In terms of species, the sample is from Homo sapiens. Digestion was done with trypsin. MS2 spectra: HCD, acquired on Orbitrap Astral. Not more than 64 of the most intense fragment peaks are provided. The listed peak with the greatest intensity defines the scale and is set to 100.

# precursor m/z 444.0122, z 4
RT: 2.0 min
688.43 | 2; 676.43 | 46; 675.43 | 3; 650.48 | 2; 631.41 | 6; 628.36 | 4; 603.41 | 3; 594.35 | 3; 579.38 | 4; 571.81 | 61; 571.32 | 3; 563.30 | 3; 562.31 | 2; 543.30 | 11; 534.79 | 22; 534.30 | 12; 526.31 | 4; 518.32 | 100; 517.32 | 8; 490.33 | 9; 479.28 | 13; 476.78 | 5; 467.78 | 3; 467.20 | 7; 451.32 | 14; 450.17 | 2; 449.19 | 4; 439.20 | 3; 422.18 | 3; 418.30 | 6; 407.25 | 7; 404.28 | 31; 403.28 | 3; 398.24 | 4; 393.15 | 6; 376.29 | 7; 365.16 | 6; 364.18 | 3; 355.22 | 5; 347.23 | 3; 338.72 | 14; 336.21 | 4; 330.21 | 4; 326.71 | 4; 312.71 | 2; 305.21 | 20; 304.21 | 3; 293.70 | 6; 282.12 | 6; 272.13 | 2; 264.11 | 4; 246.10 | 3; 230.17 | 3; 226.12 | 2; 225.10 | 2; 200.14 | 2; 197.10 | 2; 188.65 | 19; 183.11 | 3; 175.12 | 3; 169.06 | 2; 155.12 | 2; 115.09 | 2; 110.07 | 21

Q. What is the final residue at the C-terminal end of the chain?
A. K, lysine.

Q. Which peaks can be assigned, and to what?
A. 110.07 -> Imm-H, 197.10 -> int(SH-CO), 225.10 -> int(SH), 226.12 -> int(PQ), 264.11 -> int(GSH-H2O), 282.12 -> int(GSH), 305.21 -> tag ion, 330.21 -> y3-NH3 2+, 338.72 -> y3 2+, 376.29 -> a1, 404.28 -> b1, 407.25 -> y4 2+, 451.32 -> y1, 479.28 -> y6 2+, 490.33 -> a2, 518.32 -> b2, 534.30 -> y7-H2O 2+, 534.79 -> y7-NH3 2+, 543.30 -> y7 2+, 563.30 -> y8-NH3 2+, 571.81 -> y8 2+, 579.38 -> y2, 603.41 -> a3, 628.36 -> y9 2+, 631.41 -> b3, 676.43 -> y3, 688.43 -> b4

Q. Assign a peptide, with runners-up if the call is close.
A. (+304.21)-VNIGQGSHPQK(+304.21) (99%)

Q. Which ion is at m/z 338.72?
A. The m/z 338.72 peak is y3 2+, meaning the last 3 residues (PQK), charge 2+.